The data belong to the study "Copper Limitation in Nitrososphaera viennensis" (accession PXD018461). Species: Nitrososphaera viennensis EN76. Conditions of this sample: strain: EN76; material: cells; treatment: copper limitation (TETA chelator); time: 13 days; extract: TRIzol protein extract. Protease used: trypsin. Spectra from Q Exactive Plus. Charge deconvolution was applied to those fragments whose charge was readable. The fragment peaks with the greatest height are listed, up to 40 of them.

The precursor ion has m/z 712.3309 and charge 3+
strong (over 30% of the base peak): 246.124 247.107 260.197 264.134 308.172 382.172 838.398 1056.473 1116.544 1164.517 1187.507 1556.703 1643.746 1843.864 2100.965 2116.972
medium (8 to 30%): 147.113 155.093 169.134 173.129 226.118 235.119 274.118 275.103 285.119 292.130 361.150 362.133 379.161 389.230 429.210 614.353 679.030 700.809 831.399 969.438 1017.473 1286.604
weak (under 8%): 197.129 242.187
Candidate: QYSLSGVNVMSMHRYPHE, 0.99
PTMs: none
Monoisotopic mass: 2133.9724 Da
Precursor mass error: -0.7 ppm
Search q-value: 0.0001
Protein: 2,3-bisphosphoglycerate-dependent phosphoglycerate mutase (gpmB, A0A060HNI8)
Taxon: Nitrososphaera viennensis
Peaks accounted for:
235.119 → internal PH
264.134 → a2+
274.118 → b2-H2O+
275.103 → b2-NH3+
285.119 → y2+
292.130 → b2+
361.150 → b3-H2O+
362.133 → b3-NH3+
379.161 → b3+
382.172 → y3+
700.809 → y11++
831.399 → b8-H2O+
838.398 → y6+
969.438 → y7+
1056.473 → y8+
1187.507 → y9+
1556.703 → y13+
1643.746 → y14+
1843.864 → y16+